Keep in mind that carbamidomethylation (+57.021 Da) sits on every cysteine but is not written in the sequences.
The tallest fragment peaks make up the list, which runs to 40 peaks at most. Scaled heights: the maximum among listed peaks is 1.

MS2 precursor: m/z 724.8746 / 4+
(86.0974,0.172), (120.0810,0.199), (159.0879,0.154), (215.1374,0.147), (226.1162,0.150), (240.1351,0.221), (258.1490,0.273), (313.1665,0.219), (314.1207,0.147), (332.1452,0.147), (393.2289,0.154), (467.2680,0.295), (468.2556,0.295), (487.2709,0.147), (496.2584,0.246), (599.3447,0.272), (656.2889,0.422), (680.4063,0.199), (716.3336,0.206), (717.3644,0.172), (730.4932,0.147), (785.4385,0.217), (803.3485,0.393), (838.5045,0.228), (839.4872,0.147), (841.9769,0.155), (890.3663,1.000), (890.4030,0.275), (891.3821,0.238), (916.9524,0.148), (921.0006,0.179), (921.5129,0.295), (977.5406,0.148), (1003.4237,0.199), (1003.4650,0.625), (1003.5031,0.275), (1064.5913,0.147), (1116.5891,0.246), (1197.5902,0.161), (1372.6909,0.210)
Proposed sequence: SAVVELPAAVQPQSFQQILSFCYTGR (fairly confident, 90%)
Modifications: only the fixed ones
Molecular formula: C130H202N34O39S
Theoretical neutral mass: 2895.4589 Da
Error: +3.6 ppm
Share of listed intensity explained: 49%
Protein match: Nucleus accumbens-associated protein 1 (NACC1, Q96RE7)
Residues: 64-89
Protein's organism: Homo sapiens
Measured neutral mass: 2895.469 Da
Stretches of unproven order: S1-V3, V4-L6, P7-F15, Q16-I18, Y23-R26
Peak annotations:
890.3663,y7
1003.4650,y8
656.2889,y5
803.3485,y6
467.2680,int. PAAVQ
468.2556,b5-H2O
258.1490,b3
599.3447,b6
496.2584,y4
240.1351,b3-H2O
1372.6909,y11
120.0810,imm. F
86.0974,imm. L/I
1197.5902,y21-NH3^2+

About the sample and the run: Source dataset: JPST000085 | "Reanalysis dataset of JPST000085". The analysed material came from Homo sapiens. The sample: strain: 585A1 induced pluripotent stem cell line; material: cells. Proteolysis was carried out with trypsin. Tandem mass spectra were obtained on TripleTOF 5600.